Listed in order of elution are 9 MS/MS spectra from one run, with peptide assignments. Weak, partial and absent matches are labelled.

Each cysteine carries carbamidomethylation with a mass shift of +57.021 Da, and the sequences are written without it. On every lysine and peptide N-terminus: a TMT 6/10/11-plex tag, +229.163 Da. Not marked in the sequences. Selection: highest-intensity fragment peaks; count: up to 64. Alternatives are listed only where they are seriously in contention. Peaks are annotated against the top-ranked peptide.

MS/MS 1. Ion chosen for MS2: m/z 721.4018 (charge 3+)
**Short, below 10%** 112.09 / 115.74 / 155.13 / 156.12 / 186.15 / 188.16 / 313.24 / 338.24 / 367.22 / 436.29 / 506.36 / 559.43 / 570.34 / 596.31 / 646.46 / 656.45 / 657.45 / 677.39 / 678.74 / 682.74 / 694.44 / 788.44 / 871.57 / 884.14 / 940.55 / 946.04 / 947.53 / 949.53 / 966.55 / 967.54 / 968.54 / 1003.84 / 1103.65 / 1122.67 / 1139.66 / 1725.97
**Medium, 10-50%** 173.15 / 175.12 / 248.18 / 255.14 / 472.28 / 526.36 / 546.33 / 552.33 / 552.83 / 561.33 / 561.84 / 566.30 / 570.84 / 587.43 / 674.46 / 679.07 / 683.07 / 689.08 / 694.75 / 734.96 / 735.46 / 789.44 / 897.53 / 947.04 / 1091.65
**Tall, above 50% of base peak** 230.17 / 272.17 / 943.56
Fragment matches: y1 +R (175.12) | y2 +P (272.17) | b1 +K (587.43) | b2 +S (674.46) | b5 +PGD (943.56) | b5^2+ (472.28) | b8^2+ +PAK (734.96) | y2-17 (255.14) | y6-98 (596.31) | y9-98^2+ (561.33) | b2-18 (656.45) | a1 (559.43) | a2 (646.46) | int(PAK) (526.36) | int(PAKPA) (694.44) | imm(R-17) (112.09) | tag ion (230.17) | b8^2+ isotope (735.46)
Potential peptides:
1) KSPGDPAKPASS[+79.9663]PR, strong
2) KSPGDPAKPAS[+79.9663]SPR, very weak
The fragments leave the site open.
PTMs: phosphorylation on S12
Chemical formula: C83[13C]12H160N22[15N]3O29P
Explained intensity: 51%
From protein: Holliday junction recognition protein (HJURP, Q8NCD3)
Stretches of unproven order: P3-D5, P6-K8, P9-S12

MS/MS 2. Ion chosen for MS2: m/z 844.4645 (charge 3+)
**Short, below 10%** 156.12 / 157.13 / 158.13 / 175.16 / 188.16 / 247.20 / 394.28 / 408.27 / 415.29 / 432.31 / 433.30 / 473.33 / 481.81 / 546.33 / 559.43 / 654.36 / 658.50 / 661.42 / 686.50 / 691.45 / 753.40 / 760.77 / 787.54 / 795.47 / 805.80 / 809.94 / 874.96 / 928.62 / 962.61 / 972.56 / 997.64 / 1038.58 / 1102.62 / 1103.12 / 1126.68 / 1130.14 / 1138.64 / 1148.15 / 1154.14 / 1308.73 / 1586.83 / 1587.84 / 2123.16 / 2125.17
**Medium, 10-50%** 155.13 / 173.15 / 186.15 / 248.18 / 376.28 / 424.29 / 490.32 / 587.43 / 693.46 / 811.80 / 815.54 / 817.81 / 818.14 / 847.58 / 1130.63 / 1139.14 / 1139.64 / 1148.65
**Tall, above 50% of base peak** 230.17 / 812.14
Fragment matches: y1 +K (376.28) | y3 +GG (490.32) | y4 +K (847.58) | y4^2+ (424.29) | y5 +D (962.61) | y5^2+ (481.81) | y6^2+ +E (546.33) | y8^2+ +SE (654.36) | b1 +K (587.43) | b2 +V (686.50) | b3 +E (815.54) | b3^2+ (408.27) | b4 +L (928.62) | y2-18 (415.29) | y10-98^2+ (753.40) | y11-98^2+ (809.94) | b5-98 (997.64) | b6-98 (1126.68) | b10-98 (1586.83) | a1 (559.43) | a2 (658.50) | a3 (787.54) | prec-98^3+ (811.80) | tag ion (230.17) | prec-98^3+ isotope (812.14) | b10-98 isotope (1587.84)
Potential peptides:
1) KVELS[+79.9663]ESEEDKGGK, strong
2) KVELSES[+79.9663]EEDKGGK, very weak
The fragments leave the site open.
PTMs: phosphorylation on S5
Chemical formula: C95[13C]16H188N21[15N]4O38P
Explained intensity: 58%
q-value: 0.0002
From protein: Serine/arginine repetitive matrix protein 1 (SRRM1, Q8IYB3)
Stretches of unproven order: S5-E6, S7-E8

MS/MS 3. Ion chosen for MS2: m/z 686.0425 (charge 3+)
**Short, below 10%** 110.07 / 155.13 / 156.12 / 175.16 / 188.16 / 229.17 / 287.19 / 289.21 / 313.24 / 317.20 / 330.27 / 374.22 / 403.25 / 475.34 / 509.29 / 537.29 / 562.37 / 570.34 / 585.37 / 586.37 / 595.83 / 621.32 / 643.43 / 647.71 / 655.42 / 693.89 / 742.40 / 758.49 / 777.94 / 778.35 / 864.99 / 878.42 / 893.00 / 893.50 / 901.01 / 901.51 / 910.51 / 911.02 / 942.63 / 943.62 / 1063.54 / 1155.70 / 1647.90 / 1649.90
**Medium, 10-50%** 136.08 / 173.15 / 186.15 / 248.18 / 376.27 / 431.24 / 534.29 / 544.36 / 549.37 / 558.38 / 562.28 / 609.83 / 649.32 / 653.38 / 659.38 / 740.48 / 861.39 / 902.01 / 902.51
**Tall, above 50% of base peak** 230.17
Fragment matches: y1 +K (376.27) | y2 +V (475.34) | b1 +S (317.20) | b2 +N (431.24) | b3 +M (562.28) | b4 +S (649.32) | b6 +PD (861.39) | b7^2+ +K (609.83) | y3-98 (544.36) | y4-98 (643.43) | y5-98 (740.48) | y6-98^2+ (549.37) | y8-98^2+ (655.42) | b10-98^2+ (742.40) | a1 (289.21) | a2 (403.25) | a3 (534.29) | a4 (621.32) | prec-98^3+ (653.38) | int(PDK) (570.34) | tag ion (230.17)
Potential peptides:
1) SNMSPDKPVS[+79.9663]VK, very strong
PTMs: phosphorylation on S10
Chemical formula: C78[13C]12H154N18[15N]3O28PS
Explained intensity: 56%
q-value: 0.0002
Stretches of unproven order: P5-D6, P8-S10

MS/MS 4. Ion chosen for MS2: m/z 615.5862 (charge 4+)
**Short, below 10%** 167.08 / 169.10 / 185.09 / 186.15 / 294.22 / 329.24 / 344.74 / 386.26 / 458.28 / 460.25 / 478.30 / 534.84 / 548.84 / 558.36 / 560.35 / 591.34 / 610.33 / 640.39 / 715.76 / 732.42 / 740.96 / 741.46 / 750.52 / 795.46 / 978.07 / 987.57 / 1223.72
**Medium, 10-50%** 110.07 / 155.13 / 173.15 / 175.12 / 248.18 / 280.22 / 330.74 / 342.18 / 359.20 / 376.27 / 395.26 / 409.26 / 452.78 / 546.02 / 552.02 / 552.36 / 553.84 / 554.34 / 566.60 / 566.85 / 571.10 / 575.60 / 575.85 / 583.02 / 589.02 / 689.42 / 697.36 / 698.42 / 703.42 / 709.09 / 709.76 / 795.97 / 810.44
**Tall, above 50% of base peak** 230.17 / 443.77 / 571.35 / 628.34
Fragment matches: y1 +R (175.12) | y3 +PS (359.20) | y4 +T (460.25) | y6 +PA (628.34) | b1^2+ +K (294.22) | b2^2+ +T (344.74) | b3^2+ +E (409.26) | y3-17 (342.18) | y6-18 (610.33) | y7-98 (697.36) | y8-98 (810.44) | y11-98^2+ (689.42) | b4-98^2+ (443.77) | b6-98^2+ (548.84) | tag ion (230.17)
Potential peptides:
1) KTES[+79.9663]PIKLS[+79.9663]PATPSR, very strong
PTMs: phosphorylation on S4 and phosphorylation on S9
Chemical formula: C94[13C]12H184N23[15N]3O35P2
Explained intensity: 36%
From protein: ATPase MORC2 (MORC2, Q9Y6X9)
Stretches of unproven order: S4-S9, P10-A11, P13-S14

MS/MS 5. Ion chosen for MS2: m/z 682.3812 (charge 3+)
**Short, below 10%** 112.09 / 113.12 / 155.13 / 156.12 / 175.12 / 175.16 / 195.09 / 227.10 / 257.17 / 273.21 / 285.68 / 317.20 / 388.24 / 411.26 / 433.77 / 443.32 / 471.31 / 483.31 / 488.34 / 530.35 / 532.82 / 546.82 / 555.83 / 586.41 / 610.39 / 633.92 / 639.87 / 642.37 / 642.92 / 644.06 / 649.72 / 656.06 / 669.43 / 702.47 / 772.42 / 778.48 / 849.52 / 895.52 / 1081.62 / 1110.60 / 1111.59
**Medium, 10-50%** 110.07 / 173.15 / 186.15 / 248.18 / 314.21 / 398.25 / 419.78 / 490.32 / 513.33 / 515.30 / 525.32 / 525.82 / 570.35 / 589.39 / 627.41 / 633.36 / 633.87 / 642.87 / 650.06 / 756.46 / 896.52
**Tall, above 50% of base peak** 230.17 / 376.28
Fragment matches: y1 +K (376.28) | y2 +H (513.33) | y2^2+ (257.17) | y3 +G (570.35) | y3^2+ (285.68) | y4 +V (669.43) | y5 +S (756.46) | y8 +PEV (1081.62) | b3 +AGL (471.31) | b4^2+ +R (314.21) | b4-17 (610.39) | b6-98^2+ (398.25) | b7-98^2+ (433.77) | b9-98^2+ (546.82) | b11-98^2+ (639.87) | a1 (273.21) | a3 (443.32) | prec-98^3+ (649.72) | imm(H) (110.07) | imm(R-17) (112.09) | tag ion (230.17)
Potential peptides:
1) AGLRVS[+79.9663]APEVSVGHK, very strong
PTMs: phosphorylation on S6
Chemical formula: C81[13C]8H152N23[15N]2O27P
Explained intensity: 49%
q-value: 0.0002
From protein: Neuroblast differentiation-associated protein AHNAK (AHNAK, Q09666)
Stretches of unproven order: A1-L3, V5-A7, P8-V10

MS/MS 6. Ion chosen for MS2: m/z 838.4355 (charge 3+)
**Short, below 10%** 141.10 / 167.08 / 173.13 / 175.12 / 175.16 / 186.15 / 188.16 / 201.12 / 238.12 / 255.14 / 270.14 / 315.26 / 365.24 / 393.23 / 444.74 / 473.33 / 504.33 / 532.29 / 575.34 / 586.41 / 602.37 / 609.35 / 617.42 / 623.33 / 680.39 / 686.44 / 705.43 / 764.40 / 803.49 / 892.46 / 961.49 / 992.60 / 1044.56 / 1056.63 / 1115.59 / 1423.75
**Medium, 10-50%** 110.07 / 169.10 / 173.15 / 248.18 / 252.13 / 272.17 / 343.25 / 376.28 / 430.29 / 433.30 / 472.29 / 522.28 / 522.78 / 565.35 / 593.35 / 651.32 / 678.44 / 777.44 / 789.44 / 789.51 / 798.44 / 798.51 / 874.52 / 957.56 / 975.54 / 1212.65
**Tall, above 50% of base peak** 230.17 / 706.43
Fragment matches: y1 +R (175.12) | y2 +P (272.17) | y4 +SL (472.29) | y5 +H (609.35) | y6 +A (680.39) | y7 +P (777.44) | y9 +PT (975.54) | b1 +L (343.25) | b2 +S (430.29) | b3 +Y (593.35) | b4 +L (706.43) | b5 +P (803.49) | b6 +A (874.52) | y2-17 (255.14) | y10-98 (1044.56) | y10-98^2+ (522.78) | y11-98 (1115.59) | y12-98 (1212.65) | b3-18 (575.34) | b7-18 (957.56) | b8-18 (1056.63) | a1 (315.26) | a3 (565.35) | a4 (678.44) | int(PA-28) (141.10) | int(PA) (169.10) | int(TV-28) (173.13) | int(TV) (201.12) | int(PAT-18) (252.13) | int(PAT) (270.14) | imm(H) (110.07) | tag ion (230.17)
Potential peptides:
1) LSYLPATVEPAS[+79.9663]PTPAHSLPR, strong
PTMs: phosphorylation on S12
Chemical formula: C108[13C]4H179N27[15N]O35P
Explained intensity: 61%
From protein: Sphingosine kinase 2 (SPHK2, Q9NRA0)
Stretches of unproven order: T7-S12, P13-T14, S18-L19

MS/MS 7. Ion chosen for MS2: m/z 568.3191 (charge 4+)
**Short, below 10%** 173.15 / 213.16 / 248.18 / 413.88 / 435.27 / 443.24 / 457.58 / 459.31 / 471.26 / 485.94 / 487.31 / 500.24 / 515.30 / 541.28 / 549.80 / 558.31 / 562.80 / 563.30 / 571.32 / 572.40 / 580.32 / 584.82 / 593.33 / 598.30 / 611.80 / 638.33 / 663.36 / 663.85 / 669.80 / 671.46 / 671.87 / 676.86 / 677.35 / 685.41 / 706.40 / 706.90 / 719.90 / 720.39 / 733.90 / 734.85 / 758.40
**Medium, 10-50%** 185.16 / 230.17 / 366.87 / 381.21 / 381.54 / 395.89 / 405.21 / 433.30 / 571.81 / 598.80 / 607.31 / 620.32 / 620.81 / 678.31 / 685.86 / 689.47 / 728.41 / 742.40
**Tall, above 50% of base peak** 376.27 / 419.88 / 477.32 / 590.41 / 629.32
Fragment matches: y1 +K (376.27) | y2 +T (477.32) | y3 +L (590.41) | y4 +V (689.47) | b9^2+ (678.31) | b10^2+ +I (734.85) | y2-18 (459.31) | y3-18 (572.40) | y4-18 (671.46) | b5-98 (758.40) | b8-98^2+ (571.81) | b9-98^2+ (629.32) | b10-98^2+ (685.86) | b11-98^2+ (742.40) | int(IV-28) (185.16) | int(IV) (213.16) | int(DRLD) (500.24) | tag ion (230.17)
Potential peptides:
1) S[+79.9663]TSRDRLDDIIVLTK, weak
2) ST[+79.9663]SRDRLDDIIVLTK, very weak
3) STS[+79.9663]RDRLDDIIVLTK, very weak
The fragments leave the site open.
From protein: LysM and putative peptidoglycan-binding domain-containing protein 3 (LYSMD3, Q7Z3D4)

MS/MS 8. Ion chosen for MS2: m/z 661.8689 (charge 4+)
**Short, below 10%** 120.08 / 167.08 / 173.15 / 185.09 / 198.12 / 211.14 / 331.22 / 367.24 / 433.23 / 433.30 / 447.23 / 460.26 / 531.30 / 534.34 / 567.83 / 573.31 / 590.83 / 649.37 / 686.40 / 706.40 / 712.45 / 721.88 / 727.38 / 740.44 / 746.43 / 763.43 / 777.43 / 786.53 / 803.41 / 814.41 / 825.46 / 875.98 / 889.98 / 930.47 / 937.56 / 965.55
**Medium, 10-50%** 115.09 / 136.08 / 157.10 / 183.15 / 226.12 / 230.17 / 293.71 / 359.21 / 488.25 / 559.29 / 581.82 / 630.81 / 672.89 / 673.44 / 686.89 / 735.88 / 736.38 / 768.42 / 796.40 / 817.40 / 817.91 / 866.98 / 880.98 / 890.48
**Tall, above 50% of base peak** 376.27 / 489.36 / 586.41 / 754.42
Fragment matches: y1 +K (376.27) | y2 +L (489.36) | y3 +P (586.41) | y3^2+ (293.71) | y4 +S (673.44) | y5 +I (786.53) | b1 +E (359.21) | b2 +E (488.25) | b3 +A (559.29) | b5 +PA (727.38) | b9^2+ (630.81) | b11^2+ +PL (735.88) | b6-98 (796.40) | b9-98^2+ (581.82) | b11-98^2+ (686.89) | b12-98^2+ (768.42) | b14-98^2+ (880.98) | a1 (331.22) | a2 (460.26) | a3 (531.30) | int(SP-28) (157.10) | int(SP-18) (167.08) | int(PL-28) (183.15) | int(SP) (185.09) | int(PQ-28) (198.12) | int(PL) (211.14) | int(PQ) (226.12) | int(PLR) (367.24) | int(PLRPLY) (740.44) | imm(Y) (136.08) | tag ion (230.17) | b11^2+ isotope (736.38)
Potential peptides:
1) EEAPAS[+79.9663]PLRPLYPQISPLK, very strong
PTMs: phosphorylation on S6
Chemical formula: C113[13C]8H197N26[15N]2O35P
Explained intensity: 73%
From protein: Forkhead box protein K1 (FOXK1, P85037)
Stretches of unproven order: P4-A5, S6-R9, P10-L11, Y12-Q14

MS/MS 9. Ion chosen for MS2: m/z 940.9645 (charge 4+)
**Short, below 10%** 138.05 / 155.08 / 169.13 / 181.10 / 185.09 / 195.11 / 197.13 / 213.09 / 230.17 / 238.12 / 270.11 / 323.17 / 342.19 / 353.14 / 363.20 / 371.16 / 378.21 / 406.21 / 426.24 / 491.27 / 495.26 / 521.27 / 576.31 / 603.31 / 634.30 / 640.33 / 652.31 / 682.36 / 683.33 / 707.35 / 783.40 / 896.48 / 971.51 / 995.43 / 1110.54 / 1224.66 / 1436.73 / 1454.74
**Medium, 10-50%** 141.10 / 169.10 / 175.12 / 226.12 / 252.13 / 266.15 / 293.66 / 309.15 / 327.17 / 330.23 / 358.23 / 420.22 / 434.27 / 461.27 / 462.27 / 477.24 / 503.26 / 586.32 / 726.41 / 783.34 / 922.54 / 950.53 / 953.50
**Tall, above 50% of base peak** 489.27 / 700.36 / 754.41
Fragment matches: y1 +R (175.12) | y5 (603.31) | y6 +P (700.36) | b2 +GA (358.23) | b3 +M (489.27) | b4 +P (586.32) | b6 +PA (754.41) | b8 +PV (950.53) | y6-17 (683.33) | y7-98 (783.40) | y8-98 (896.48) | y9-98 (953.50) | y12-98 (1224.66) | y14-98 (1436.73) | a2 (330.23) | a3 (461.27) | a6 (726.41) | a8 (922.54) | int(PA-28) (141.10) | int(PG) (155.08) | int(PA) (169.10) | int(PV-28) (169.13) | int(PD-28) (185.09) | int(PP) (195.11) | int(PV) (197.13) | int(PD) (213.09) | int(PAG) (226.12) | int(PPG) (252.13) | int(PPA) (266.15) | int(PDG) (270.11) | int(APPG) (323.17) | int(PAGT) (327.17) | int(PPAP) (363.20) | int(PDGT) (371.16) | int(PAPPG) (420.22) | int(PPAPV) (462.27) | int(PAGTPA) (495.26) | int(PPGPAT) (521.27) | tag ion (230.17)
Potential peptides:
1) GAMPPAPVPAGTPAPPGPATMMPDGTLGLT[+79.9663]PPTTER, strong
PTMs: phosphorylation on T30
Chemical formula: C159[13C]4H264N40[15N]O52PS3
Explained intensity: 78%
From protein: Non-POU domain-containing octamer-binding protein (NONO, Q15233)
Stretches of unproven order: G1-A2, P5-A6, P7-V8, P9-T30, P32-E35

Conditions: Material from Homo sapiens was analysed. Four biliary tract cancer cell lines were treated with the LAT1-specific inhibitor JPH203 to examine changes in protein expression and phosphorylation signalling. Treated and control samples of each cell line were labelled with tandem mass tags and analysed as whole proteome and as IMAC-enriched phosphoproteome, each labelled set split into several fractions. Recorded for this sample: strain: HuCCT1; material: biliary tract cancer cells; extract: IMAC phosphopeptide enrichment. The sample was digested using trypsin. Note that the instrument was Q Exactive.